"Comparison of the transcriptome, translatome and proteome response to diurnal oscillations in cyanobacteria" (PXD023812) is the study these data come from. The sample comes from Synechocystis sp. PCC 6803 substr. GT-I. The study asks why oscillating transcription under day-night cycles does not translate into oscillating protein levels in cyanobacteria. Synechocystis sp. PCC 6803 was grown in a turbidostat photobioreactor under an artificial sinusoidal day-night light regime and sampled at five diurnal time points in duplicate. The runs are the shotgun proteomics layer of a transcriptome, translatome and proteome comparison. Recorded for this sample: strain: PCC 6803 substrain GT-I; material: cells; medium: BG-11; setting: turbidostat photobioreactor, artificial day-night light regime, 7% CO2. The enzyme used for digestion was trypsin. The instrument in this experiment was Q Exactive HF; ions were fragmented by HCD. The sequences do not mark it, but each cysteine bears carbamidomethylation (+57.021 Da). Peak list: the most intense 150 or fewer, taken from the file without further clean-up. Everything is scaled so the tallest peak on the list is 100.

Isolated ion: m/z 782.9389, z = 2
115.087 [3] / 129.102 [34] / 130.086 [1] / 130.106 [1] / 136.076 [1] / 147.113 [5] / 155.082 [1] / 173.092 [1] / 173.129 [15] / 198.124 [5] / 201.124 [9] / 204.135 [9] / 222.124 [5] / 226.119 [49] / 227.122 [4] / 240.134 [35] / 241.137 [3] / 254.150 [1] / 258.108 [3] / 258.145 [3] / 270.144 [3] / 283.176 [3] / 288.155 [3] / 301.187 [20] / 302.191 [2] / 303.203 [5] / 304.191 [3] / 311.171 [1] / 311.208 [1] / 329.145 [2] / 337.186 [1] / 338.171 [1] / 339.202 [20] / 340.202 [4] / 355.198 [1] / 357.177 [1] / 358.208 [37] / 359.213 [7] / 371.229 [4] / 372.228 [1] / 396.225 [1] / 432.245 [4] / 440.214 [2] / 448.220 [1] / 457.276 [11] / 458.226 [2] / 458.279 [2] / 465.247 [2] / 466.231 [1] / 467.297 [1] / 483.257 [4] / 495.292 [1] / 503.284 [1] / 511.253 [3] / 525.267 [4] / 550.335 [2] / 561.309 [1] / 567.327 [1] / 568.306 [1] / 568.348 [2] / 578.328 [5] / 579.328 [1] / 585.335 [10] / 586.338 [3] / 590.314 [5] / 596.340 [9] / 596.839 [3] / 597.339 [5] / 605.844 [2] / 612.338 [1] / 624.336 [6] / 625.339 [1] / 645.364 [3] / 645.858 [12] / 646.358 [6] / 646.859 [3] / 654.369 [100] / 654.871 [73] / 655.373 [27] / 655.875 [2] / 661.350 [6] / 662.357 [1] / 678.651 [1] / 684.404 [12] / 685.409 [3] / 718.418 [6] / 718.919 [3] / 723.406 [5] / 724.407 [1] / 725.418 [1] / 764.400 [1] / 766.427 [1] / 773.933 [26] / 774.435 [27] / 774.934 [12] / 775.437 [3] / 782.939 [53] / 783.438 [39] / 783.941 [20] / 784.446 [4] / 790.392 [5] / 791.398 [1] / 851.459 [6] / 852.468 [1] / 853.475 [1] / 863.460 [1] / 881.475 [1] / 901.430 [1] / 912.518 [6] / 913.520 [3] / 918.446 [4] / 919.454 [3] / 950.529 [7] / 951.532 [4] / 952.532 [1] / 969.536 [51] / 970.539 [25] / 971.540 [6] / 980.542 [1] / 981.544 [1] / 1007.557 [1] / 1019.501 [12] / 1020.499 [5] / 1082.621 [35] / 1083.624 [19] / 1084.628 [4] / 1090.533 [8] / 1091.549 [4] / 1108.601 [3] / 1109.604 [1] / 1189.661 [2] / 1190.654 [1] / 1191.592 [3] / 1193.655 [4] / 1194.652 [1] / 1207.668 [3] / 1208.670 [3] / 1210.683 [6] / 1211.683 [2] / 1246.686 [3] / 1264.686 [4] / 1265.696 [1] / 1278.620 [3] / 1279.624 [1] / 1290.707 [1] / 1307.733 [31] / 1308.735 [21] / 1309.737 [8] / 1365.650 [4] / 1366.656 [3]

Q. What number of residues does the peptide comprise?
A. Residues: 15.

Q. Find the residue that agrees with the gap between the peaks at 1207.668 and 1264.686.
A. Difference 57.018, in line with glycine (G) (residue mass 57.021).

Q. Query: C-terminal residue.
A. Lysine, written K.

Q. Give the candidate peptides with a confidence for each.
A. EKPQIGEVVQVGPGK (prob. 0.99)

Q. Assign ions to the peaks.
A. y1-H2O = 129.102 | y1-NH3 = 130.086 | y1-H2O 13C = 130.106 | y1 = 147.113 | internal-GP = 155.082 | internal-PQ-CO = 198.124 | y2 = 204.135 | internal-PQ = 226.119 | internal-PQ 13C = 227.122 | b2-H2O = 240.134 | b2-H2O 13C = 241.137 | internal-VGP = 254.150 | b2 = 258.145 | y3-H2O = 283.176 | y3 = 301.187 | y3 13C = 302.191 | internal-VGPG = 311.171 | b3-H2O = 337.186 | b3-NH3 = 338.171 | internal-PQI = 339.202 | b3 = 355.198 | y4 = 358.208 | y4 13C = 359.213 | internal-PQIG = 396.225 | y5 = 457.276 | y5 13C = 458.279 | b4-H2O = 465.247 | b4-NH3 = 466.231 | internal-KPQI = 467.297 | b4 = 483.257 | internal-PQIGE = 525.267 | y6-NH3 = 568.306 | a5 = 568.348 | b5-H2O = 578.328 | b5-H2O 13C = 579.328 | y6 = 585.335 | y6 13C = 586.338 | b5 = 596.340 | b5 13C = 597.339 | y12++ = 605.844 | b12-NH3++ = 624.336 | y13-H2O++ = 645.364 | y13-NH3++ = 645.858 | y13-NH3++ 13C = 646.358 | y13-NH3++ 13C2 = 646.859 | y13++ = 654.369 | y13++ 13C = 654.871 | y13++ 13C2 = 655.373 | y13++ 13C3 = 655.875 | y7 = 684.404 | y7 13C = 685.409 | y14++ = 718.418 | y14++ 13C = 718.919 | b7-H2O = 764.400 | p-H2O++ = 773.933 | p-H2O++ 13C = 774.435 | p-H2O++ 13C2 = 774.934 | p-H2O++ 13C3 = 775.437 | p++ = 782.939 | p++ 13C = 783.438 | p++ 13C2 = 783.941 | p++ 13C3 = 784.446 | a8 = 853.475 | b8-H2O = 863.460 | b8 = 881.475 | y9 = 912.518 | y9 13C = 913.520 | y10 = 969.536 | y10 13C = 970.539 | y10 13C2 = 971.540 | b9 = 980.542 | y11 = 1082.621 | y11 13C = 1083.624 | y11 13C2 = 1084.628 | b10 = 1108.601 | b10 13C = 1109.604 | b11-H2O = 1189.661 | b11-H2O 13C = 1190.654 | y12-NH3 = 1193.655 | y12-NH3 13C = 1194.652 | b11 = 1207.668 | b11 13C = 1208.670 | y12 = 1210.683 | y12 13C = 1211.683 | b12-H2O = 1246.686 | b12 = 1264.686 | b12 13C = 1265.696 | y13-NH3 = 1290.707 | y13 = 1307.733 | y13 13C = 1308.735 | y13 13C2 = 1309.737
Likely also present: SLSSTATQEASAEVGK (2+), giving b2 = 201.124 | b3 = 288.155 | y3 = 303.203 | y4 = 432.245 | y5 = 503.284 | y6 = 590.314 | y7 = 661.350 | y8 = 790.392 | y10 = 1019.501 | y11 = 1090.533 | y12 = 1191.592 | y13 = 1278.620 | y14 = 1365.650